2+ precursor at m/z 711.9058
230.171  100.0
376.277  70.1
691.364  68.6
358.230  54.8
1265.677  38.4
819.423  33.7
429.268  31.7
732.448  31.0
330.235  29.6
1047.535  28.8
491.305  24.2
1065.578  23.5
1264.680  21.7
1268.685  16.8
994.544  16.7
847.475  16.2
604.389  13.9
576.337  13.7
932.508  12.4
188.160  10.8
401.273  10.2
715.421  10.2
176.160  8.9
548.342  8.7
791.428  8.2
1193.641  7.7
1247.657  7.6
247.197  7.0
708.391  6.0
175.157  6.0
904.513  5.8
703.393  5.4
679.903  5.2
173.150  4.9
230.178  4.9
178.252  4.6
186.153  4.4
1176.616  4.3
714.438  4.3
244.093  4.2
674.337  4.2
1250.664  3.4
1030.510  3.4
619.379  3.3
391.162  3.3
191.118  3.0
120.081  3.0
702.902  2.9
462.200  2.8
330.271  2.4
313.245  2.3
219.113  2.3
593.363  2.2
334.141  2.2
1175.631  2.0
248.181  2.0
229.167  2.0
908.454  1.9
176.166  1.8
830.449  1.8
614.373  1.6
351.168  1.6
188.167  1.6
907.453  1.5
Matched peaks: 376.277 [y1 +K[TMT6plex]], 491.305 [y2 +D], 604.389 [y3 +I], 732.448 [y4 +Q], 847.475 [y5 +D], 994.544 [y6 +F], 1065.578 [y7 +A], 358.230 [b1 +[TMT6plex]-Q], 429.268 [b2 +A], 576.337 [b3 +F], 691.364 [b4 +D], 819.423 [b5 +Q], 932.508 [b6 +I], 1047.535 [b7 +D], 714.438 [y4-H2O], 715.421 [y4-NH3], 830.449 [y5-NH3], 674.337 [b4-NH3], 1030.510 [b7-NH3], 330.235 [a1], 401.273 [a2], 548.342 [a3], 791.428 [a5], 904.513 [a6], 702.902 [parent-H2O++], 703.393 [parent-NH3++], 191.118 [AF-CO internal], 219.113 [AF internal], 244.093 [DQ internal], 334.141 [AFD internal], 391.162 [FDQ internal], 462.200 [AFDQ internal], 120.081 [immonium F], 230.171 [cleaved tag]
Potential peptides:
- [TMT6plex]-QAFDQIDK[TMT6plex] (near certain)
Mods: a TMT 6/10/11-plex tag on the N-terminus and a TMT 6/10/11-plex tag on K8
Chemical formula: C58[13C]8H105N13[15N]2O19
Theoretical neutral mass: 1421.7920 Da
Mass error: +3.5 ppm
Explained intensity: 78%
Bonds covered: 7 of 7
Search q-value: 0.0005
Protein: Elongation factor Tu (tuf, B8G1W4)
Location: 45-52
Specificity: one end was not made by the enzyme

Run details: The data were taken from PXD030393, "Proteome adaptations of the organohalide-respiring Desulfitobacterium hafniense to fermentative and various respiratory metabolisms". Sample organism: Desulfitobacterium hafniense DCB-2. Peptides were generated by digestion with trypsin. How were the spectra acquired? On Orbitrap Fusion Lumos, using HCD.